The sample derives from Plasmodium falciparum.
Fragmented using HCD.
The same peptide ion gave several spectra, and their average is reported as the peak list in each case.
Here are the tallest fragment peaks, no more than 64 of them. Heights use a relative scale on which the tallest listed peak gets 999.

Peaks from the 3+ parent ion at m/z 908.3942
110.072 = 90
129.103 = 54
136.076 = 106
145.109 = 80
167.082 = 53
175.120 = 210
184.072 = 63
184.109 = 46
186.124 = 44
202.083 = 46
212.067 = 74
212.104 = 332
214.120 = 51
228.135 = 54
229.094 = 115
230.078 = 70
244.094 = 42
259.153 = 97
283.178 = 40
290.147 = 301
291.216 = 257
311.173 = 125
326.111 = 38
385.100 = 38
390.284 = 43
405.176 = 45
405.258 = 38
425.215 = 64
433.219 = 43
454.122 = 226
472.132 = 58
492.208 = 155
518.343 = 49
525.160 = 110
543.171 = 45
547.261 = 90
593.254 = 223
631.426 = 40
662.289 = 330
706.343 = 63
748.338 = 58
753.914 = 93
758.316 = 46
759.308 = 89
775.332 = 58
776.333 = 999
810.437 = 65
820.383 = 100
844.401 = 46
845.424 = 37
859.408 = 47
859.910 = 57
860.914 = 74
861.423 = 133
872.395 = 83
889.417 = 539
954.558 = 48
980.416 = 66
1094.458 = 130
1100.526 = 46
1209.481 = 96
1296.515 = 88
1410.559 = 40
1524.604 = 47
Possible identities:
- [+144.1021]-NSSNDNIPNVNNSDNC[+57.0215]NLTSDDR, probability 99%
Mods: an iTRAQ 4-plex tag on the N-terminus and carbamidomethylation on C16; Formula: C101[13C]3H167N36[15N]O47S; Explained intensity: 72%; Bonds covered: 19 of 22; Order not shown by the fragments: P8-V10
Fragment ions:
tag ion: 145.11
y1: 175.12
SN-H2O internal: 184.07
PN-CO internal: 184.11
NV-CO internal: 186.12
SN internal: 202.08
PN internal: 212.10
NV internal: 214.12
NI internal: 228.14
NN internal: 229.09
ND internal: 230.08
b1: 259.15
y2: 290.15
PNV internal: 311.17
y3: 405.18
PNVN internal: 425.22
b3: 433.22
y4: 492.21
b4: 547.26
y5: 593.25
b5: 662.29
y6: 706.34
a6: 748.34
b6-H2O: 758.32
b6-NH3: 759.31
b6: 776.33
y7: 820.38
a7: 861.42
b7-NH3: 872.40
b7: 889.42
y8: 980.42
y9: 1094.46
y10: 1209.48
y11: 1296.52
y12: 1410.56
y13: 1524.60